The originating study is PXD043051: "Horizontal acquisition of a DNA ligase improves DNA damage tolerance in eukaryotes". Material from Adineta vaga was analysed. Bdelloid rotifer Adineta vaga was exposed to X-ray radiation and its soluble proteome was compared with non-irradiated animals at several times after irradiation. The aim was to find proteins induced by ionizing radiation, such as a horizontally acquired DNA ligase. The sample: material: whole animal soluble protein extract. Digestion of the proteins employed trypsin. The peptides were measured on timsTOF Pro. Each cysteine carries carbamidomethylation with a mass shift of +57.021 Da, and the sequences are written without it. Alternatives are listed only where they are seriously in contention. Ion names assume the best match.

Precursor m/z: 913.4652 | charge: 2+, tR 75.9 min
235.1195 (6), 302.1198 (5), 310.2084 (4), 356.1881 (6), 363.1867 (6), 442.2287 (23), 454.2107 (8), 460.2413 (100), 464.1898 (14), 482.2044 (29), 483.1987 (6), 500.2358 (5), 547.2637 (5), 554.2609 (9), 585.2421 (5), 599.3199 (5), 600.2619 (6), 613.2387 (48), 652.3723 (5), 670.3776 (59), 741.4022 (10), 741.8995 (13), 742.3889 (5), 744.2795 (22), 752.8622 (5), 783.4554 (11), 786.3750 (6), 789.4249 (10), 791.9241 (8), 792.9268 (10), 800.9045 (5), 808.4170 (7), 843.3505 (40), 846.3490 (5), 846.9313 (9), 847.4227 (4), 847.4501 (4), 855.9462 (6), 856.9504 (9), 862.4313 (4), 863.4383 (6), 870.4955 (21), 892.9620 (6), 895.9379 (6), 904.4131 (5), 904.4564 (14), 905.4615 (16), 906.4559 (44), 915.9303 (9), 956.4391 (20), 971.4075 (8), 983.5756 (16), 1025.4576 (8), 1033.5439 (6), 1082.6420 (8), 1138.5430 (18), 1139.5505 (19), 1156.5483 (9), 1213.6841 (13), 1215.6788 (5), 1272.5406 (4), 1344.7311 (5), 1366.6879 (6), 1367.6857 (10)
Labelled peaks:
- y3, 363.1867
- y4-H2O, 442.2287
- y4, 460.2413
- b4-H2O, 464.1898
- b4, 482.2044
- a5, 585.2421
- b5, 613.2387
- y6-H2O, 652.3723
- y6, 670.3776
- y13²⁺, 741.4022
- y13²⁺ iso1, 741.8995
- b6, 744.2795
- y7, 783.4554
- y14²⁺, 791.9241
- b7, 843.3505
- y15-H2O²⁺, 846.9313
- y15-NH3²⁺, 847.4227
- y15²⁺, 855.9462
- y8, 870.4955
- precursor-H2O²⁺, 904.4564
- b8, 956.4391
- y9, 983.5756
- b9-H2O, 1025.4576
- y10, 1082.6420
- b10-H2O, 1138.5430
- b10-H2O iso1, 1139.5505
- b10, 1156.5483
- y11, 1213.6841
- y12, 1344.7311
- b12, 1366.6879
- b12 iso1, 1367.6857
Possible sequences: {"DQTHMMVLSLPIPTDK": "99%"}
Theoretical neutral mass: 1824.9114 Da
Precursor mass error: +2.4 ppm
Cleavages seen: 12 of 15
Measured neutral mass: 1824.916 Da
Residues the ladder does not order: P11-I12, T14-K16